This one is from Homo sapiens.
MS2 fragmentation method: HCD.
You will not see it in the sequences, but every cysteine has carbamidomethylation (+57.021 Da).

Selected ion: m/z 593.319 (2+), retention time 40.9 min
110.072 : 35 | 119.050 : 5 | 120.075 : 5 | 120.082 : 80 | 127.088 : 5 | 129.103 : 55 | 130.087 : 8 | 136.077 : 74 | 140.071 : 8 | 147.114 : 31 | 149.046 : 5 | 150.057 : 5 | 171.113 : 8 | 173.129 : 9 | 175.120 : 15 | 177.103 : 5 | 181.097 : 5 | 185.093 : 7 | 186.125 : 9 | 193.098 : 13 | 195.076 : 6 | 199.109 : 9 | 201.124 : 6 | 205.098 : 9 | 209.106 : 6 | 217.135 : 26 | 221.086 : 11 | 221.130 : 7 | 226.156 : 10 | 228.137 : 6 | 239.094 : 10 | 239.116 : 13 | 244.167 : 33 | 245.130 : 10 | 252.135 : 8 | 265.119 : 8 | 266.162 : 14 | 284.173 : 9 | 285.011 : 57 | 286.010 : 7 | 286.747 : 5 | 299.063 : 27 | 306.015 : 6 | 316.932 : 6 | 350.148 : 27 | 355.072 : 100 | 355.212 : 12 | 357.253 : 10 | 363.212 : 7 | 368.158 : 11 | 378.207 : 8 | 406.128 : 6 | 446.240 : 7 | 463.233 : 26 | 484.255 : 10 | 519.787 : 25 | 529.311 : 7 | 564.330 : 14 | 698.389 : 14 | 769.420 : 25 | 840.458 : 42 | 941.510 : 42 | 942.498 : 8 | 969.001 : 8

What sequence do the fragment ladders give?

The neutral mass of the precursor (m/z 593.319, 2+) is 1184.623 Da.

Series: y; read from: C-terminus; start: water plus a proton (19.018):
y1 147.114: +128.096 = K
y2 284.173: +137.059 = H
y3 355.212: +71.039 = A
y4 484.255: +129.043 = E
y6 698.389: +214.134 = tentatively L/I + T, order unknown
y7 769.420: +71.031 = A
y8 840.458: +71.038 = A
y9 941.510: +101.052 = T
MH+ minus the last y ion: 244.12 = tentatively F + P, or L/I + M, order unknown

Result: <244.12>TAA<214.134>EAHK, incomplete where a mass is shown.

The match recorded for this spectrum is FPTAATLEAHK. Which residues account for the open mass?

The gap of 244.12 is FP, calculated 244.121.
The gap of 214.134 is TL, calculated 214.132.
Whole peptide: calculated 1184.619 Da, measured 1184.623.

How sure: almost certain
Annotation: 147.11 (y1), 284.17 (y2), 355.21 (y3), 484.26 (y4), 698.39 (y6), 769.42 (y7), 840.46 (y8), 941.51 (y9), 519.79 (y10++), 245.13 (b2), 129.10 (y1-H2O), 130.09 (y1-NH3), 266.16 (y2-H2O), 217.14 (a2), 110.07 (imm. H), 120.08 (imm. F)